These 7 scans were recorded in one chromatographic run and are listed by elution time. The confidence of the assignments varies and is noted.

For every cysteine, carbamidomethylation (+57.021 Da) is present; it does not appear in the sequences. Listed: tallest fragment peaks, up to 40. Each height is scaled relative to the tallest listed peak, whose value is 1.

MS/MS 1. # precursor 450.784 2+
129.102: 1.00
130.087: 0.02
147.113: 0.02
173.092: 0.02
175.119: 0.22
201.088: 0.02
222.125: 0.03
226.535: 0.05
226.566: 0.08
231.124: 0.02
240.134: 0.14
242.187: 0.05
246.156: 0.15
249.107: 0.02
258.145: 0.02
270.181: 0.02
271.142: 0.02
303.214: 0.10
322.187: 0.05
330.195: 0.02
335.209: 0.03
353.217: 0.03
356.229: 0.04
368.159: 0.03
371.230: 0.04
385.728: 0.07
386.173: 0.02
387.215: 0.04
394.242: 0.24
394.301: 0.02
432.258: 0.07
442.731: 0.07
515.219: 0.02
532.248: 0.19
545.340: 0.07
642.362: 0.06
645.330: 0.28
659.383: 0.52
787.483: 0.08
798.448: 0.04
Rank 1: IKNIEKR, probability 95%
Modified residues: none | Order not shown by the fragments: none
Peak identities: 175.12 y1 | 242.19 b2 | 303.21 y2 | 330.20 y5++ | 353.22 IEK-H2O internal | 356.23 b3 | 371.23 IEK internal | 385.73 y6-NH3++ | 394.24 y6++ | 432.26 y3 | 545.34 y4 | 642.36 y5-NH3 | 659.38 y5 | 787.48 y6

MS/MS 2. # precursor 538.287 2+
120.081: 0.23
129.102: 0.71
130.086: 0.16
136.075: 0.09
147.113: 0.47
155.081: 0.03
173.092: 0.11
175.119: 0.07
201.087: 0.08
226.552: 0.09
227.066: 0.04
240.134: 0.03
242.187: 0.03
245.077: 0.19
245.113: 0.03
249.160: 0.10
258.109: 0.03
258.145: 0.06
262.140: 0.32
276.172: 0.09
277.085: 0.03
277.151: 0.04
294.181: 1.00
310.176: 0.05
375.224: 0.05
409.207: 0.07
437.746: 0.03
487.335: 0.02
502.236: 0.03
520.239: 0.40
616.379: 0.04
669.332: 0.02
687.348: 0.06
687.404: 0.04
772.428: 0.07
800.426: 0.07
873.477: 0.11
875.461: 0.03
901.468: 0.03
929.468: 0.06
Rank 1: none found

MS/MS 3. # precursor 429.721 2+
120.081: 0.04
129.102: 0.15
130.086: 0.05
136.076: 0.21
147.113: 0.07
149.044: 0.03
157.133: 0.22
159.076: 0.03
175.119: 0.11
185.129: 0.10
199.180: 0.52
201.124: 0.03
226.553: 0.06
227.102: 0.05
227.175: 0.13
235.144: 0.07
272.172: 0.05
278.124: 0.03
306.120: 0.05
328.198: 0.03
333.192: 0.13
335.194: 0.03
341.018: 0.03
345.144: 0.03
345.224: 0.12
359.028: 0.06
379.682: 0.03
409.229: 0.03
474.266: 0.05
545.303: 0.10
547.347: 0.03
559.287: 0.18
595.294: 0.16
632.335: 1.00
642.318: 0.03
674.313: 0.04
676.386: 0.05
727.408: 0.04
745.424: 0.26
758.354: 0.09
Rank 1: no confident match

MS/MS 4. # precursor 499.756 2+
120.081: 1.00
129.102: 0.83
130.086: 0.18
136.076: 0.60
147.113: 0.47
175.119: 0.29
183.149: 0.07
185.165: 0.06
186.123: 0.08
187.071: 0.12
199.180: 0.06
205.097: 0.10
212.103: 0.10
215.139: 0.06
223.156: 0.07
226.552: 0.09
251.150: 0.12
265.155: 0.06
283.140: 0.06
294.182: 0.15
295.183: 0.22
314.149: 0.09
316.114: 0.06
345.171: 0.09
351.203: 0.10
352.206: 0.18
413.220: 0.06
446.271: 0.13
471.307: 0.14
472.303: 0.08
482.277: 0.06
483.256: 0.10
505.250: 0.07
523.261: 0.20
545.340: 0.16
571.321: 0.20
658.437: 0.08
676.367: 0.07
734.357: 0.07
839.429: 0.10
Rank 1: no peptide assigned

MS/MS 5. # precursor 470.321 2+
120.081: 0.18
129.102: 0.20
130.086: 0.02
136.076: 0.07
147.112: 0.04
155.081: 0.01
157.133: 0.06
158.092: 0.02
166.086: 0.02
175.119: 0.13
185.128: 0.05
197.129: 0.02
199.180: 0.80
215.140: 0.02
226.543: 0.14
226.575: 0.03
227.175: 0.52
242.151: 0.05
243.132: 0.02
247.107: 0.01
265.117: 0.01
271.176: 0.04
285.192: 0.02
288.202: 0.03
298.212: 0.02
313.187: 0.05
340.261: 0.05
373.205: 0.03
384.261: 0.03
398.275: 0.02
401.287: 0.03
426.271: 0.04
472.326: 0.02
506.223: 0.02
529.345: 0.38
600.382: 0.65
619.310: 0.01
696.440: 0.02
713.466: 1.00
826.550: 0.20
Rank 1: ILLAGALLR, probability 99%
Modified residues: none | Order not shown by the fragments: none
Peak identities: 157.13 LA-CO internal | 158.09 y1-NH3 | 175.12 y1 | 185.13 LA internal | 199.18 a2 | 227.18 b2 | 242.15 LAG internal | 271.18 y2-NH3 | 288.20 y2 | 298.21 LLA internal | 313.19 LAGA internal | 340.26 b3 | 384.26 y3-NH3 | 401.29 y3 | 472.33 y4 | 529.35 y5 | 600.38 y6 | 696.44 y7-NH3 | 713.47 y7 | 826.55 y8

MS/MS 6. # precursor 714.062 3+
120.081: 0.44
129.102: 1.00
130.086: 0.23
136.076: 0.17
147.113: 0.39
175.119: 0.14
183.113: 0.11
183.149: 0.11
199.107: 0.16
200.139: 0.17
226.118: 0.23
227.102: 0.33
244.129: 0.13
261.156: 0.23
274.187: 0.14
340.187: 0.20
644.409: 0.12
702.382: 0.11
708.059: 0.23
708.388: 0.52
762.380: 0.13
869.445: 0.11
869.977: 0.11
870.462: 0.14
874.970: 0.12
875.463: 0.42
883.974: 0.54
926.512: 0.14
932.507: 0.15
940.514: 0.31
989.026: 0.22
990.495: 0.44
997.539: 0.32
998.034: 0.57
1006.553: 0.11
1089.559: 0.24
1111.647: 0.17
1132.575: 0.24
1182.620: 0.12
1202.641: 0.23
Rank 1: QVEQLRDVVDRLVSELNK, probability 90%
Modified residues: none | Order not shown by the fragments: V2-D7, V8-D10, R11-E15
Peak identities: 129.10 y1-H2O | 130.09 y1-NH3 | 147.11 y1 | 200.14 a2 | 244.13 y2-NH3 | 261.16 y2 | 708.06 precursor-H2O+++ | 708.39 precursor-NH3+++ | 869.45 b7 | 874.97 b15-H2O++ | 875.46 b15-NH3++ | 883.97 b15++ | 940.51 b16++ | 989.03 b17-NH3++ | 997.54 b17++ | 998.03 b17++ isotope | 1006.55 y17++ | 1182.62 b10

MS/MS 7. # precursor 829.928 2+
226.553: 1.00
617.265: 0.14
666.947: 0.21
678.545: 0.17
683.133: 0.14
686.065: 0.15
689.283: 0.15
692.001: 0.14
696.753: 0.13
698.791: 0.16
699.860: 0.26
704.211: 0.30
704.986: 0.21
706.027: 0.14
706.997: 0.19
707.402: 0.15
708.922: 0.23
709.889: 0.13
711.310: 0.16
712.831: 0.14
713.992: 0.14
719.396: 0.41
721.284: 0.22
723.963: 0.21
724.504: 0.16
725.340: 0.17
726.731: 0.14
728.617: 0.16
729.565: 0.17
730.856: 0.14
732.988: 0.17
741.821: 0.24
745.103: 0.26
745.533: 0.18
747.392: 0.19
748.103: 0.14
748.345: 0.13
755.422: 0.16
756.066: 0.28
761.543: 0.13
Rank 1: none found

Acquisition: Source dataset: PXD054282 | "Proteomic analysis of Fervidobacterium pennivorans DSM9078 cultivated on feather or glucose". The specimen is from Fervidobacterium pennivorans DSM 9078. Sample details: strain: DSM 9078; genome: CP003260. The protein sample was treated with trypsin for digestion. The instrument used was Orbitrap Exploris 480.